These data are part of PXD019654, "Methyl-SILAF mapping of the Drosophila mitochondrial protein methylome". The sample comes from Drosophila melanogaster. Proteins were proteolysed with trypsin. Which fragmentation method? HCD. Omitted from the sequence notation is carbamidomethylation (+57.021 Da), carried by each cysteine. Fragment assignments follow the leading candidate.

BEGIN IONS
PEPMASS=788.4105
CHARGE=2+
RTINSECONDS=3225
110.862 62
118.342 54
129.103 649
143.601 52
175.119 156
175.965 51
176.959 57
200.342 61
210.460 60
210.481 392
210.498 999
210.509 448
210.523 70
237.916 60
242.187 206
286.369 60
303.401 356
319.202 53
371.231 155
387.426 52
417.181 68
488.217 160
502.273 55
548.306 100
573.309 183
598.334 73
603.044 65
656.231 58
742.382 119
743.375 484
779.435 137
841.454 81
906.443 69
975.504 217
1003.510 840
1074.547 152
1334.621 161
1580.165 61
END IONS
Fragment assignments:
319.202 y3 +TAK
548.306 y5 +TQ
1003.510 y10
1074.547 y11 +A
1334.621 y13 +EM
242.187 b2 +LK
371.231 b3 +E
502.273 b4 +M
573.309 b5 +A
129.103 y1-H2O
Sequence: LKEMAPAATDTQTAK
Confidence: high, 99%
Theoretical neutral mass: 1574.7974 Da
Share of listed intensity explained: 36%
Organism: Drosophila melanogaster
Precursor neutral mass: 1574.806 Da
Order not fixed by the main ion series: L1-K2, P6-D10, T11-Q12, T13-K15